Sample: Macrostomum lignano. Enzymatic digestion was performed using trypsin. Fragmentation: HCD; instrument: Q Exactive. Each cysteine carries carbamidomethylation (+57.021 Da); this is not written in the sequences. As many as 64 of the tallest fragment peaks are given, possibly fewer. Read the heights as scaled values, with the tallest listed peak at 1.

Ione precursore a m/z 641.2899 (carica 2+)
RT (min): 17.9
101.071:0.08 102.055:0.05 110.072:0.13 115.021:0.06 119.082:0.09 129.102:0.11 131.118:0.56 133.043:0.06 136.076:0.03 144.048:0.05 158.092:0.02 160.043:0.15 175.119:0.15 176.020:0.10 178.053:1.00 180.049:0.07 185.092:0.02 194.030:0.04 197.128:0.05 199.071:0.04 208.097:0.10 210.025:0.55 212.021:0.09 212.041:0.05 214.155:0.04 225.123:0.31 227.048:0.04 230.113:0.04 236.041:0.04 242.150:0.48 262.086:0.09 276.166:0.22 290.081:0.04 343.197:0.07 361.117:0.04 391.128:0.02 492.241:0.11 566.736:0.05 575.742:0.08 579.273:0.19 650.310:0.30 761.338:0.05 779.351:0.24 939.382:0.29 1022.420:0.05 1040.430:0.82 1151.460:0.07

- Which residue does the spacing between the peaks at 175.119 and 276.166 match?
  The spacing comes out at 101.047. That corresponds to threonine (T), residue mass 101.048.

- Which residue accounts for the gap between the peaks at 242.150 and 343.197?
  The two peaks differ by 101.047; this matches threonine (T), residue mass 101.048.

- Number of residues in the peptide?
  Peptide length = 11 residues.

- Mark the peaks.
  175.12 (y1+ +R), 276.17 (y2+ +T), 492.24 (y4+ +SE), 579.27 (y5+ +S), 650.31 (y6+ +A), 779.35 (y7+ +E), 939.38 (y8+ +C), 1040.43 (y9+ +T), 242.15 (b2+ +LQ), 343.20 (b3+ +T), 158.09 (y1-NH3+), 761.34 (y7-H2O+), 1022.42 (y9-H2O+), 1151.46 (y10-NH3+), 575.74 (y10-H2O++), 225.12 (b2-NH3+), 214.16 (a2+), 230.11 (internal QT), 262.09 (internal TC), 290.08 (internal CE), 361.12 (internal CEA), 391.13 (internal TCE), 101.07 (Q immonium), 102.06 (E immonium), 133.04 (C(cam) immonium)

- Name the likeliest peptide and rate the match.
  LQTCEASSETR
Certainty: 99%